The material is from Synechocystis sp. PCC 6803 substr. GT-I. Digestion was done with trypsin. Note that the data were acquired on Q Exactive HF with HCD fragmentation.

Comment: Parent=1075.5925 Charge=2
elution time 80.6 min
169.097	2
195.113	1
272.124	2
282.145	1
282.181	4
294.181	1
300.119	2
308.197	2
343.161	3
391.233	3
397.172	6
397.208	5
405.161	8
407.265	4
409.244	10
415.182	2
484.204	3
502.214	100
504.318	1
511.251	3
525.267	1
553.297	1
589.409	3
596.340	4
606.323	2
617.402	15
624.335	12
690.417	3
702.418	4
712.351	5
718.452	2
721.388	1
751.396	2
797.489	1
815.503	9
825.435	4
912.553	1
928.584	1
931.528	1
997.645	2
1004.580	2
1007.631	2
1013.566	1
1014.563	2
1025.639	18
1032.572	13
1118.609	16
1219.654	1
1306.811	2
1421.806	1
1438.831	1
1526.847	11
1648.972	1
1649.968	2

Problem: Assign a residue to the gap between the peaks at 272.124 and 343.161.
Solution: gap=71.037; residue=alanine (A); residue mass=71.037

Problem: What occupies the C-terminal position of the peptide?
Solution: S = serine.

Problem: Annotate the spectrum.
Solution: internal AP = 169.097; internal PP = 195.113; b3 = 272.124; internal PPS = 282.145; internal PAL = 282.181; internal PPV = 294.181; internal PSD = 300.119; internal LPP = 308.197; b4 = 343.161; internal PPSD = 397.172; y4 = 405.161; internal PPVL = 407.265; internal PPLT = 409.244; y5-H2O = 484.204; y5 = 502.214; internal PPVLP = 504.318; b6 = 511.251; a7 = 596.340; b7-H2O = 606.323; internal PPVLPI = 617.402; b7 = 624.335; y7 = 712.351; b8 = 721.388; y8 = 825.435; b10 = 931.528; a11 = 1004.580; b11-H2O = 1014.563; b11 = 1032.572; y11 = 1118.609; y12 = 1219.654; b15 = 1438.831; y15 = 1526.847; b17 = 1648.972; b17 iso1 = 1649.968

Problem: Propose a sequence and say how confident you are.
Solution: DVGAPALPPLTPPVLPIPPSDS (99%)